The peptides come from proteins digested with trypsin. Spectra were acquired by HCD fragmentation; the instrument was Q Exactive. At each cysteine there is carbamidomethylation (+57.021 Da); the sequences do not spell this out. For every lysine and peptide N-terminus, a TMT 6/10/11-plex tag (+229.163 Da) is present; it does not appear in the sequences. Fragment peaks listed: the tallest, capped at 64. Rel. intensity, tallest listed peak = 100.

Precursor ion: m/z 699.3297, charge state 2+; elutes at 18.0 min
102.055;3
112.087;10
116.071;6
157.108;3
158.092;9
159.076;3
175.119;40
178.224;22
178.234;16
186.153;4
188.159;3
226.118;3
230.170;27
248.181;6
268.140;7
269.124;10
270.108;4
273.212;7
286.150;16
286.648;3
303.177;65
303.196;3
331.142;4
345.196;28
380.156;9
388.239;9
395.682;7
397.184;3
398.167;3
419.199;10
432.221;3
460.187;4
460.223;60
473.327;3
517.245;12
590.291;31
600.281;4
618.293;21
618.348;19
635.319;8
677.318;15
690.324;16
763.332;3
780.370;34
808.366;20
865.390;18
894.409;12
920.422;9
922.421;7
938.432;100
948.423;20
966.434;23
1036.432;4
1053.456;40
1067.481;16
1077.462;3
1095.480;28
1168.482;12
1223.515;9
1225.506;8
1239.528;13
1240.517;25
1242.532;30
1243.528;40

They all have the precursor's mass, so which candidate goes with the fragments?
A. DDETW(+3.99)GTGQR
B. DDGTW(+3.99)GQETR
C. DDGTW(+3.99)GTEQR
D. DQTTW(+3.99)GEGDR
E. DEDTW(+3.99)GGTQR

Option C.

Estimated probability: 90%
What each peak is: 175.119 = y(1); 303.177 = y(2); 432.221 = y(3); 590.291 = y(5); 780.370 = y(6); 938.432 = y(8); 1053.456 = y(9); 345.196 = b(1); 460.223 = b(2); 517.245 = b(3); 618.293 = b(4); 808.366 = b(5); 865.390 = b(6); 966.434 = b(7); 1095.480 = b(8); 157.108 = y(1)-H2O; 158.092 = y(1)-NH3; 286.150 = y(2)-NH3; 763.332 = y(6)-NH3; 920.422 = y(8)-H2O; 1036.432 = y(9)-NH3; 600.281 = b(4)-H2O; 948.423 = b(7)-H2O; 1077.462 = b(8)-H2O; 1067.481 = a(8); 690.324 = prec-H2O²⁺; 159.076 = GT internal; 102.055 = imm(E); 112.087 = imm(R-NH3); 230.170 = intact tag